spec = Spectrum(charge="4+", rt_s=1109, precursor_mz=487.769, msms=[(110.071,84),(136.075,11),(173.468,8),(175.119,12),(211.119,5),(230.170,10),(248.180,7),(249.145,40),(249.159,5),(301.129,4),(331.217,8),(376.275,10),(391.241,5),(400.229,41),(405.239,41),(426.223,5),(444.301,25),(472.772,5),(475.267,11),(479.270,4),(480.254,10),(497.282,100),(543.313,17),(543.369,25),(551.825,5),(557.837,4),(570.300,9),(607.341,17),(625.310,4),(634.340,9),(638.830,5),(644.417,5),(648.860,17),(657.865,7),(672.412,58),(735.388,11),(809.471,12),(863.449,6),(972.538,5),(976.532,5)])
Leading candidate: [TMT6plex]-TLVEHYLQTHPPQR (near certain, 99%)
Mods: a TMT 6/10/11-plex tag on the N-terminus
Formula: C85[13C]4H139N24[15N]O24
Theoretical neutral mass: 1947.0529 Da
Cleavages seen: 12 of 13
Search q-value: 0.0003
Neutral mass: 1947.047 Da
Peak assignments: 175.119 -> y1; 400.229 -> y3; 497.282 -> y4; 249.145 -> y4++; 634.340 -> y5; 735.388 -> y6; 863.449 -> y7; 976.532 -> y8; 570.300 -> y9++; 638.830 -> y10++; 426.223 -> y10+++; 331.217 -> b1; 444.301 -> b2; 543.369 -> b3; 672.412 -> b4; 809.471 -> b5; 405.239 -> b5++; 972.538 -> b6; 543.313 -> b7++; 607.341 -> b8++; 657.865 -> b9++; 479.270 -> y4-H2O; 480.254 -> y4-NH3; 648.860 -> b9-H2O++; 644.417 -> a4; 301.129 -> int HY; 110.071 -> imm H; 136.075 -> imm Y; 230.170 -> cleaved tag

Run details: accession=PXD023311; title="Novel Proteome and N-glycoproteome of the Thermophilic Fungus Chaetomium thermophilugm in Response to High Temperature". Species of origin: Thermochaetoides thermophila. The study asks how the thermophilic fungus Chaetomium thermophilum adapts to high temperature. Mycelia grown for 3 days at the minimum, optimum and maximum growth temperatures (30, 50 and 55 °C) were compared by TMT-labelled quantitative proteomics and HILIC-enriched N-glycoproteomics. Sample conditions: strain: CGMCC 3.17990; material: mycelium; medium: CCM medium; time: 3 days growth; temperature: 30, 50 and 55 °C mixed in one TMT set; fraction: 18. Digest: trypsin. Instrument: Q Exactive Plus, HCD.